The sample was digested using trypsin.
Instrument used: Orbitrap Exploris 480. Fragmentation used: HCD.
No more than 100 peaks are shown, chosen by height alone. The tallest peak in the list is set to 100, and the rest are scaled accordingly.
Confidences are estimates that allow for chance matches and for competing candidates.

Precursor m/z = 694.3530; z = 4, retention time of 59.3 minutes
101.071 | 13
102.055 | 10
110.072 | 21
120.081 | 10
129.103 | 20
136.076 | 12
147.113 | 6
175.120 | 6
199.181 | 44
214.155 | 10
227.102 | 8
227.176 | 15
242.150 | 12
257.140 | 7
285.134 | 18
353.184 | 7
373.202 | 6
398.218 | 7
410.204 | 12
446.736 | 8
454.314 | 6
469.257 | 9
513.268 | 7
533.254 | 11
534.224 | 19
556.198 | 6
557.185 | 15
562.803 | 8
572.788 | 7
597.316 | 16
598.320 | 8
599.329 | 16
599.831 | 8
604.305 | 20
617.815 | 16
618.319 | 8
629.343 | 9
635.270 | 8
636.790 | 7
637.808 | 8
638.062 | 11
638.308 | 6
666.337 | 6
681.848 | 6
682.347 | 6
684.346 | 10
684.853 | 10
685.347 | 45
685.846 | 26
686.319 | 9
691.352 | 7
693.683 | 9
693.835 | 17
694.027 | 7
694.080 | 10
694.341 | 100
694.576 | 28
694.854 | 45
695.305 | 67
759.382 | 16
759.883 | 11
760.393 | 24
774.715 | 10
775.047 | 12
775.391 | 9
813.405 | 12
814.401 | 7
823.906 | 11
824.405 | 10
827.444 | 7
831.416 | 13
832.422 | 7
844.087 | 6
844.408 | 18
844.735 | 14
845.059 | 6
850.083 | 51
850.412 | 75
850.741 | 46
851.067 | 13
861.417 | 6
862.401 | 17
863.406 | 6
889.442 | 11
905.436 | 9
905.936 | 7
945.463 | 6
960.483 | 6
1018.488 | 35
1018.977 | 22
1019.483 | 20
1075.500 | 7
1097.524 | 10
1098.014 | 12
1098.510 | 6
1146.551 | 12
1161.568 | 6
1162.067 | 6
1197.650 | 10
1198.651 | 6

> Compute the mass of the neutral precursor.
Take the m/z, subtract 1.00728, multiply what remains by 4, and you get 2773.383 Da.

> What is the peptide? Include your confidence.
LLPEKGTPEYEEMINNHEKAYLR
P(correct): 0.99

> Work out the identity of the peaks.
102.055 -> E immonium, 110.072 -> H immonium, 136.076 -> Y immonium, 175.120 -> y1, 199.181 -> a2, 227.176 -> b2, 513.268 -> int. PEKGT, 629.343 -> y10^2+, 637.808 -> y21^4+, 638.062 -> y21^4+ 13C, 638.308 -> y21^4+ 13C2, 759.382 -> y12^2+, 759.883 -> y12^2+ 13C, 774.715 -> y19^3+, 775.047 -> y19^3+ 13C, 775.391 -> b20^3+, 823.906 -> y13^2+, 824.405 -> y13^2+ 13C, 850.083 -> y21^3+, 850.412 -> y21^3+ 13C, 850.741 -> y21^3+ 13C2, 905.436 -> y14^2+, 905.936 -> y14^2+ 13C, 1018.488 -> y16^2+, 1097.524 -> y18^2+, 1161.568 -> y19^2+, 1162.067 -> y19^2+ 13C